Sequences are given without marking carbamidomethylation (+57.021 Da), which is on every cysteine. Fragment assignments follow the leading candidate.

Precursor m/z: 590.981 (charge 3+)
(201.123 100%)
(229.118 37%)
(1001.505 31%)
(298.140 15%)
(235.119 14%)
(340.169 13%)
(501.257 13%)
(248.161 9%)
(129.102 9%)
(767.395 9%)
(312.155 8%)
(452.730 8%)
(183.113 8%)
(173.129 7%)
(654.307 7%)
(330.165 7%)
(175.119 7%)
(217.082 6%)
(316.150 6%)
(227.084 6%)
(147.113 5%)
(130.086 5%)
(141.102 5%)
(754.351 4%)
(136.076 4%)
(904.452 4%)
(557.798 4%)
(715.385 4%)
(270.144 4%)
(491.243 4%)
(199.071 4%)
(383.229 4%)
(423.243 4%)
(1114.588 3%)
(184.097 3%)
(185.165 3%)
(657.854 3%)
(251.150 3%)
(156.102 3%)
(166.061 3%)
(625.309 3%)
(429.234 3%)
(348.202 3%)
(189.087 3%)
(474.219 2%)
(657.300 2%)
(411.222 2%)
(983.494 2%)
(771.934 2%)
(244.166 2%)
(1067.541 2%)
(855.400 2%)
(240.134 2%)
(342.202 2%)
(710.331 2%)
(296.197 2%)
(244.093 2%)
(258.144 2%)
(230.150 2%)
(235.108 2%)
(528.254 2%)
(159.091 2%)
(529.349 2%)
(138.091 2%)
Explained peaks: y1-18 (129.102), y1-17 (130.086), immonium Y (136.076), y1 (147.113), internal DT-28 (189.087), internal DT-18 (199.071), a2 (201.123), internal DT (217.082), b2 (229.118), y2-18 (230.150), internal PH (235.119), internal NE (244.093), y2 (248.161), internal HL (251.150), internal DTV-18 (298.140), internal LDT-18 (312.155), internal DTV (316.150), internal LDT (330.165), b3 (342.202), internal LPH (348.202), internal LDTV (429.234), y7^2 (452.730), y4-17 (474.219), y4 (491.243), y8^2 (501.257), internal HLYN (528.254), y9^2 (557.798), internal PHLYN (625.309), y5 (654.307), y11^2 (657.854), internal PHLYNE (754.351), y6 (767.395), y7 (904.452), y8-18 (983.494), y8 (1001.505), y9 (1114.588)
Putative peptide: DLLDTVLPHLYNETK (secure)
Modifications: none
Share of listed intensity explained: 77%
Bonds covered: 11 of 14
Stretches of unproven order: D1-L2, T5-V6, N12-E13

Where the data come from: Organisms in this study: Escherichia coli and Homo sapiens. Sample conditions: strain: A549; material: cells; treatment: 4% formaldehyde fixation + 0.1% Triton X-100 permeabilization; dose: 1 mM labeling reagent; time: 30 min labeling; medium: Ham's F-12K with 10% FBS. The protease here was trypsin. Instrument = Orbitrap Eclipse; fragmentation = HCD.